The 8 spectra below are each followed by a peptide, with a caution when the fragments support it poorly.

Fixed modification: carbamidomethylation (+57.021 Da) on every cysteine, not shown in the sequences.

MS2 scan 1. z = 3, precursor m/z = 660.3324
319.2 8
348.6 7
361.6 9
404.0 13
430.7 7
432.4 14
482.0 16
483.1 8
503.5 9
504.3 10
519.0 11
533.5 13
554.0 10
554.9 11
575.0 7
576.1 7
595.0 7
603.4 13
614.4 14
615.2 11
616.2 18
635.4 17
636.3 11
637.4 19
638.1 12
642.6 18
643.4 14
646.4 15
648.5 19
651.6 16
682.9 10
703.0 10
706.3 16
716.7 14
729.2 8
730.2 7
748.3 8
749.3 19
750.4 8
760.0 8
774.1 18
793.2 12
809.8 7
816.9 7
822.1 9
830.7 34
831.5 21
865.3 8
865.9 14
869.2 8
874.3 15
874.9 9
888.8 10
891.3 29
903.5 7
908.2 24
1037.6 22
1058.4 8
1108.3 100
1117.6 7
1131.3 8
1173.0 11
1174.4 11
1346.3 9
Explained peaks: 319.2: y3 +SGR, 432.4: y4 +L, 616.2: y6 +LA, 482.0: y9^2 +CVS, 637.4: y12^2 +PVD, 716.7: y14^2 +GT, 760.0: y15^2 +S, 816.9: y16^2 +I, 706.3: b7, 830.7: b16^2, 874.9: b17^2 +S, 822.1: b16-H2O^2
Likeliest peptide: AFEISGTPVDCVSLALSGR
Confidence in the match: 90%
Also possible: none found

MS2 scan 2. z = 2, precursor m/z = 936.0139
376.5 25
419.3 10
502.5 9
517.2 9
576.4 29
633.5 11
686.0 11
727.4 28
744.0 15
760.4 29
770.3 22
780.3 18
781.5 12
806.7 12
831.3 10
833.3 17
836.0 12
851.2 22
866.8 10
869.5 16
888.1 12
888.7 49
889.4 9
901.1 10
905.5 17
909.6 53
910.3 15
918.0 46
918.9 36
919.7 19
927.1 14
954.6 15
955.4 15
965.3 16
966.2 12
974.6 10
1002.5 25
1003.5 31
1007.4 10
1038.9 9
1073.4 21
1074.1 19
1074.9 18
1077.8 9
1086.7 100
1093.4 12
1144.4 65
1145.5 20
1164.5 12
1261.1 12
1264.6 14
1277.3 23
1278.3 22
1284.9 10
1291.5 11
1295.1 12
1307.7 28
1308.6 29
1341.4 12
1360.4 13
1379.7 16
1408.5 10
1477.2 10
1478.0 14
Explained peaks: 576.4: y6, 760.4: y8 +AI, 831.3: y9 +A, 888.7: y10 +G, 1002.5: y11 +N, 1073.4: y12 +A, 1144.4: y13 +A, 1307.7: y14 +Y, 727.4: b6, 869.5: b8 +AA, 780.3: b7-H2O, 965.3: b9-H2O, 1093.4: b11-H2O, 1164.5: b12-H2O, 1379.7: b14-NH3, 770.3: a7, 927.1: prec-H2O^2, 781.5: b7-H2O M+1, 966.2: b9-H2O M+1, 1145.5: y13 M+1
Likeliest peptide: FTLTTYAANGAAITVAGTK
Confidence in the match: 99%
Also possible: none found

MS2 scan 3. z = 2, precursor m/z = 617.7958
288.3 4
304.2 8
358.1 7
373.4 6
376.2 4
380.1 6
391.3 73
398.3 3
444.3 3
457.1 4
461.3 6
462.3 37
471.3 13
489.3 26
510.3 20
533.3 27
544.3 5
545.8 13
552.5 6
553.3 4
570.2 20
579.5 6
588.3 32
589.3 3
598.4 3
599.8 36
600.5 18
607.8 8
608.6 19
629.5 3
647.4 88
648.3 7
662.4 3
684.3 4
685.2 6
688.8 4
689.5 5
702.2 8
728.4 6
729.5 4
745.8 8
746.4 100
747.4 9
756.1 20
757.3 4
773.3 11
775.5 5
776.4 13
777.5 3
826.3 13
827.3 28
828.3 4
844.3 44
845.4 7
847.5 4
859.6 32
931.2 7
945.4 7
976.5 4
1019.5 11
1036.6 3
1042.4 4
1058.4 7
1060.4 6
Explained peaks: 304.2: y2 +ER, 391.3: y3 +S, 462.3: y4 +A, 533.3: y5 +A, 647.4: y6 +N, 746.4: y7 +V, 859.6: y8 +I, 1019.5: y9 +C, 510.3: y9^2, 545.8: y10^2 +A, 376.2: b4, 489.3: b5 +I, 588.3: b6 +V, 702.2: b7 +N, 773.3: b8 +A, 1060.4: b11 +ASE, 444.3: y4-H2O, 728.4: y7-H2O, 358.1: b4-H2O, 471.3: b5-H2O, 684.3: b7-H2O, 461.3: a5, 608.6: prec-H2O^2, 648.3: y6 M+1, 747.4: y7 M+1
Likeliest peptide: GSACIVNAASER
Confidence in the match: 99%
Also possible: none found

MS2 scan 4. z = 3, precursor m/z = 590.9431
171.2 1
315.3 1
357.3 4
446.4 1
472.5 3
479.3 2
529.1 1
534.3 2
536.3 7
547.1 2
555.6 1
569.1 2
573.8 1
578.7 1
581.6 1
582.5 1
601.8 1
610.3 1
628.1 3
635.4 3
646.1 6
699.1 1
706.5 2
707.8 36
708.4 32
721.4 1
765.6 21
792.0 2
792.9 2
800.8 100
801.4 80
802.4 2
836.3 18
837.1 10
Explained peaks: 707.8: y12^2, 472.5: y12^3, 765.6: y13^2 +D, 800.8: y14^2 +A, 357.3: b4, 792.0: y14-H2O^2, 836.3: y7 or y15^2
Likeliest peptide: VAADPDTHQDFQPTTK
Confidence in the match: 99%
Also possible: none found

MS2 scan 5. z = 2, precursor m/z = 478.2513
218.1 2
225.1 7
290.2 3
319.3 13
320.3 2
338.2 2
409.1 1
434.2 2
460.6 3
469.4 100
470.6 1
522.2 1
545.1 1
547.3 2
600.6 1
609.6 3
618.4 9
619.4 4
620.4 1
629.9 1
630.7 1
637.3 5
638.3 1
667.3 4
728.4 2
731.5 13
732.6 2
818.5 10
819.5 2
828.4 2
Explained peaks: 319.3: y3 +GSR, 547.3: y5 +ID, 618.4: y6 +A, 731.5: y7 +I, 818.5: y8 +S, 225.1: b2 +HS, 338.2: b3 +I, 637.3: b6 +AID, 469.4: prec-H2O^2, 638.3: b6 M+1, 732.6: y7 M+1, 819.5: y8 M+1
Likeliest peptide: HSIAIDGSR
Confidence in the match: 99%
Also possible: none found

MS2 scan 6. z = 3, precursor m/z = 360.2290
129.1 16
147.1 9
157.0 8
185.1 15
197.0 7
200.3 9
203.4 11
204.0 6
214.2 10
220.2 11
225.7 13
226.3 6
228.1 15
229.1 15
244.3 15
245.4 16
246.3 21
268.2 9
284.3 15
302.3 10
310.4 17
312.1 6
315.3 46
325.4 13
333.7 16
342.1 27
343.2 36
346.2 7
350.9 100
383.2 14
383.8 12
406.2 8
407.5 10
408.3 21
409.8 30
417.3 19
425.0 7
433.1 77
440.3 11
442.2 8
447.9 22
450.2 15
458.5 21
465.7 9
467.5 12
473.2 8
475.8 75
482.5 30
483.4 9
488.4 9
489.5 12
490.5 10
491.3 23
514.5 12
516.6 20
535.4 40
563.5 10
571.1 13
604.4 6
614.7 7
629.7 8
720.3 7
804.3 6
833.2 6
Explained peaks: 147.1: y1 +K, 246.3: y2 +V, 516.6: y5 +GVN, 629.7: y6 +L, 315.3: y6^2, 383.8: y7^2 +H, 440.3: y8^2 +L, 475.8: y9^2 +A, 200.3: b2 +KA, 450.2: b4 +LH, 563.5: b5 +L, 417.3: b8^2 +GVN, 129.1: y1-H2O
Likeliest peptide: KALHLGVNVK
Confidence in the match: 99%
Also possible: none found

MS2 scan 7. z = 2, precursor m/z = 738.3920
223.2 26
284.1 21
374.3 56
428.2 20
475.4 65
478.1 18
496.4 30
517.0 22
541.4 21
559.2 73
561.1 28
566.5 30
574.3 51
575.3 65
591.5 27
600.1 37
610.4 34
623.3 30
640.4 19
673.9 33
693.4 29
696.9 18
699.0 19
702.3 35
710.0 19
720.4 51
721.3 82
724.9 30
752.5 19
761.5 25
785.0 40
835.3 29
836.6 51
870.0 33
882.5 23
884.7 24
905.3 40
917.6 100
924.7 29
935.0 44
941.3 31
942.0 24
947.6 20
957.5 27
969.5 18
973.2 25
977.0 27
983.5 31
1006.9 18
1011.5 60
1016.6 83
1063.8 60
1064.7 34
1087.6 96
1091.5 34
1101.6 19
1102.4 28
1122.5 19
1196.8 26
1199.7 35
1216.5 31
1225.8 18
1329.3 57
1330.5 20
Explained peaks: 374.3: y3 +NLK, 475.4: y4 +T, 574.3: y5 +V, 917.6: y8 +DEV, 1016.6: y9 +V, 1087.6: y10 +A, 710.0: y13^2 +ISM, 559.2: b6, 1102.4: b11, 1216.5: b12 +N, 541.4: b6-H2O, 983.5: b10-H2O
Likeliest peptide: GISMAVDEVVTNLK
Confidence in the match: 99%
Also possible: none found

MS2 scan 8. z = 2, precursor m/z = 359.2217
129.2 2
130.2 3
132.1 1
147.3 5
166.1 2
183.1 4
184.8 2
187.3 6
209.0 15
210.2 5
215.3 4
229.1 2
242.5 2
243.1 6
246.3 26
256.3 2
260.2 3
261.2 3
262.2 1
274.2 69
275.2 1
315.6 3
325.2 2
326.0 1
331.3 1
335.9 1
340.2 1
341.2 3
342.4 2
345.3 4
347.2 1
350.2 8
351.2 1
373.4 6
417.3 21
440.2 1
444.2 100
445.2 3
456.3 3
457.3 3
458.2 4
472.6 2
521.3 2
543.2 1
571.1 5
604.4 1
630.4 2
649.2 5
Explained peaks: 373.4: y3 +VVR, 630.4: y6 +SVA, 345.3: b4, 147.3: a2, 246.3: a3, 274.2: y2 or b3, 444.2: y4 or b5
Likeliest peptide: SSVAVVR
Confidence in the match: 65%
Also possible: another sequence or form (prob. 35%)

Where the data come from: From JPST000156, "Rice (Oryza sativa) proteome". The sample was prepared from Oryza sativa. The protease used was trypsin. Instrument used: LTQ Orbitrap. Fragment tolerance: 0.5 m/z.